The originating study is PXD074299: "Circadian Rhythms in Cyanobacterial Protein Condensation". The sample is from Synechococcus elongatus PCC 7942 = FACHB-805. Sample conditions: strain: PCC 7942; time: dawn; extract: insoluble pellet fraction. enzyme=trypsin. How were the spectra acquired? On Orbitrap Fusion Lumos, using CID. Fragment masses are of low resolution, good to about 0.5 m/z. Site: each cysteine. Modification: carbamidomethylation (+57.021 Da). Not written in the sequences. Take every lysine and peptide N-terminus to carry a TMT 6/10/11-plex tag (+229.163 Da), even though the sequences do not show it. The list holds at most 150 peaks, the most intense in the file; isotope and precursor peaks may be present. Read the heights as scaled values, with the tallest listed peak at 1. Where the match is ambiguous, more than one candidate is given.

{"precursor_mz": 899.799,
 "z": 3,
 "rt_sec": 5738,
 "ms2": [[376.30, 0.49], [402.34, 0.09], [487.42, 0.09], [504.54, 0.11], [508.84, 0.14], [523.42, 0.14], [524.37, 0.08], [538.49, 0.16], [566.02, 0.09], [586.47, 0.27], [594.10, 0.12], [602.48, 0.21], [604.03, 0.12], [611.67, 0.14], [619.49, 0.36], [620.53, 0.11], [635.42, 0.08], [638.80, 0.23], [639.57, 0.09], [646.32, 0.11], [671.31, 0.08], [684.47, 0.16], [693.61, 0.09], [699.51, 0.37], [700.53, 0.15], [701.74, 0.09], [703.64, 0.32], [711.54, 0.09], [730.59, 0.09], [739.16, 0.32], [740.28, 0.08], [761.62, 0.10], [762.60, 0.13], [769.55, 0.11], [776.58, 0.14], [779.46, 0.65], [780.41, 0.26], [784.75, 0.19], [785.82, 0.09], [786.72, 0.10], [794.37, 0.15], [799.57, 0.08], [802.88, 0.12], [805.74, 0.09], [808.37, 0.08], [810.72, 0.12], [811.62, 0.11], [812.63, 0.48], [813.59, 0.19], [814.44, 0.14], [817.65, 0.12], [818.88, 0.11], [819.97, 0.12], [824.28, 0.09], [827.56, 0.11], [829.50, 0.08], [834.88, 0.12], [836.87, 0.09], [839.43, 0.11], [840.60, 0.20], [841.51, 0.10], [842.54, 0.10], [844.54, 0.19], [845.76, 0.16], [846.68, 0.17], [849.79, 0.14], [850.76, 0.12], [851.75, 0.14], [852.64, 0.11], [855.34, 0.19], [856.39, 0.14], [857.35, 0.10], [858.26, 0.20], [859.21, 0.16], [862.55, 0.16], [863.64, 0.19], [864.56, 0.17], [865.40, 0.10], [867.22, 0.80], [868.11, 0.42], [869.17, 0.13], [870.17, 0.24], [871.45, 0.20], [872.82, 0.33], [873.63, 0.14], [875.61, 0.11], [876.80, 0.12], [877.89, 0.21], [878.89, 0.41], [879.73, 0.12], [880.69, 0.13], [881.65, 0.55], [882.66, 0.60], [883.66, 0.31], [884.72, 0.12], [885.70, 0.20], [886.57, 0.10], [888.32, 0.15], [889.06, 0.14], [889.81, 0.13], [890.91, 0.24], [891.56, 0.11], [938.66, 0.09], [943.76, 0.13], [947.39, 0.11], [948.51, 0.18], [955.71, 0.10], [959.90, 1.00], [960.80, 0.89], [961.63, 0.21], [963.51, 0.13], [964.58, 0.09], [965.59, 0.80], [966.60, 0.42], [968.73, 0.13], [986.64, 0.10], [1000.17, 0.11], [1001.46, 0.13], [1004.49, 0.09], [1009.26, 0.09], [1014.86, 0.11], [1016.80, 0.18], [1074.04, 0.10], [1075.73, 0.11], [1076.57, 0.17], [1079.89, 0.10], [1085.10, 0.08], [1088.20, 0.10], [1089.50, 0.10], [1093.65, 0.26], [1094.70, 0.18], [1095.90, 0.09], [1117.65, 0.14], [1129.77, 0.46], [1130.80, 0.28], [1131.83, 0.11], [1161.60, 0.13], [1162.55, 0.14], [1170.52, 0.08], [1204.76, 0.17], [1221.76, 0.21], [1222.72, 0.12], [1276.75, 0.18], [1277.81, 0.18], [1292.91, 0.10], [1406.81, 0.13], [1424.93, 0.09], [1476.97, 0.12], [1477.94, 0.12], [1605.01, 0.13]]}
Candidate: ATLALLM[Oxidation]GLM[Oxidation]EAQQWCDQK
Match confidence: high
Modifications: oxidation on M7 and oxidation on M10 | Monoisotopic mass: 2696.3742 Da | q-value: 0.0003 | Observed mass: 2696.375 Da
Annotated peaks: 376.30 is y1, 402.34 is b2, 487.42 is a3 or y2-NH3, 586.47 is b4, 619.49 is y3, 620.53 is y3 isotope, 699.51 is b5, 700.53 is b5 isotope, 703.64 is b11++, 711.54 is y9++, 739.16 is b12++, 779.46 is y4, 780.41 is y4 isotope, 812.63 is b6, 813.59 is b6 isotope, 867.22 is b14++, 870.17 is y12++, 943.76 is y13++, 948.51 is y5-NH3, 959.90 is b15++, 965.59 is y5, 966.60 is y5 isotope, 1000.17 is y14++, 1076.57 is y6-NH3, 1093.65 is y6, 1094.70 is y6 isotope, 1129.77 is b9, 1130.80 is b9 isotope, 1161.60 is b18++, 1221.76 is y7, 1222.72 is y7 isotope, 1276.75 is b10, 1277.81 is b10 isotope, 1476.97 is b12, 1477.94 is b12 isotope, 1605.01 is b13